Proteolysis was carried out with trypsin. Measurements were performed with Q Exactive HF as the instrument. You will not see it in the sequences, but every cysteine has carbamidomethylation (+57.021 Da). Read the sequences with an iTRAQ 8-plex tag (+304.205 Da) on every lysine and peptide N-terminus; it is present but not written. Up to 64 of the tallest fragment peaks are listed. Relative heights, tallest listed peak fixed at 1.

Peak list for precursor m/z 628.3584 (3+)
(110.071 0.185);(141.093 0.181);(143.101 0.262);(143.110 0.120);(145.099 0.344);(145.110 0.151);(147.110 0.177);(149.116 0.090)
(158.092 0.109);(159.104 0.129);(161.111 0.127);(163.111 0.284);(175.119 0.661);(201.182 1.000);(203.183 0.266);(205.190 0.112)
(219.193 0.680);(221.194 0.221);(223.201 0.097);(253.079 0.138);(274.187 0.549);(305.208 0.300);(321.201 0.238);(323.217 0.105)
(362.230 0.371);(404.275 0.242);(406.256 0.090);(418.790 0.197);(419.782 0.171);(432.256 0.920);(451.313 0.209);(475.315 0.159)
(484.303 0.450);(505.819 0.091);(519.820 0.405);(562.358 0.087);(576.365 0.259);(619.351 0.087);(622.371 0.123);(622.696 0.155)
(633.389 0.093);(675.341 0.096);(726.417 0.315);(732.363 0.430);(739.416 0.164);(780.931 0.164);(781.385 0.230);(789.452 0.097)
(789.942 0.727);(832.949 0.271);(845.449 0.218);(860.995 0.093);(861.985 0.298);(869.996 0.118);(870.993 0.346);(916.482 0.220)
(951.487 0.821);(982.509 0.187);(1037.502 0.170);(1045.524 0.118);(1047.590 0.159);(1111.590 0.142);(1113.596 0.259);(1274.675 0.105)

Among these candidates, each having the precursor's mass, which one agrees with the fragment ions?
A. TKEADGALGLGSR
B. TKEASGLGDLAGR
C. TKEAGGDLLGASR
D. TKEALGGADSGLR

The answer is D.

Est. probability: 0.90
Interpreted peaks:
* 432.256 = y4
* 175.119 = y1
* 484.303 = b3 2+
* 732.363 = y8
* 519.820 = b4 2+
* 726.417 = b9 2+
* 576.365 = b5 2+
* 916.482 = y10
* 845.449 = y9
* 419.782 = b2 2+
* 739.416 = y12 2+
* 622.696 = p-NH3 3+
* 1045.524 = y11
* 158.092 = y1-NH3
* 675.341 = y7
* 633.389 = b7 2+
* 406.256 = b1